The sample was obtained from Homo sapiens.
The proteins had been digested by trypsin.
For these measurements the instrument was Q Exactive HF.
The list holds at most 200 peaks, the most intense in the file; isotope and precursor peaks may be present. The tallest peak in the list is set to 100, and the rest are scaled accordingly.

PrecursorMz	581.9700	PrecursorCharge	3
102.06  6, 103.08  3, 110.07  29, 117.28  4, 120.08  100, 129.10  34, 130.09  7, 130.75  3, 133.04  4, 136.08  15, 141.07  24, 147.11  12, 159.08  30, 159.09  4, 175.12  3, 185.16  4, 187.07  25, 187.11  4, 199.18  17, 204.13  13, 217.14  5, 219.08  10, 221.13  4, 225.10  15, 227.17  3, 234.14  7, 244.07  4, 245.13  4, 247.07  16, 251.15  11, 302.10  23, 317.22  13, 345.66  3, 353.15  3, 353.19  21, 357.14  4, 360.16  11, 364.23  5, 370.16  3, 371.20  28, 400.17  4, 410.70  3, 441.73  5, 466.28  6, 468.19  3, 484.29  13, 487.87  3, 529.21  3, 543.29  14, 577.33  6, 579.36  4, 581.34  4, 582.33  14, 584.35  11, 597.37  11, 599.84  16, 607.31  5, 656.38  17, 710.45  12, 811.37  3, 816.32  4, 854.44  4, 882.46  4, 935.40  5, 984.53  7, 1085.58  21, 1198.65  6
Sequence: GEDMLITGGRHPYLGK (highly likely)
Modifications: none; Molecular formula: C76H122N22O23S; Calculated monoisotopic mass: 1742.8774 Da; Error: +6.2 ppm; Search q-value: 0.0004; Protein: Aldehyde oxidase (AOX1, Q06278); Position in protein: 839-854; Observed mass: 1742.888 Da
Peak assignments: 102.06 (immonium E), 110.07 (immonium H), 129.10 (y1-H2O), 130.09 (y1-NH3), 136.08 (immonium Y), 147.11 (y1), 159.08 (a2), 187.07 (b2), 187.11 (y2-NH3), 204.13 (y2), 302.10 (b3), 317.22 (y3), 360.16 (DML internal), 543.29 (y10^2), 577.33 (y5), 599.84 (y11^2), 656.38 (y12^2), 984.53 (y9), 1085.58 (y10)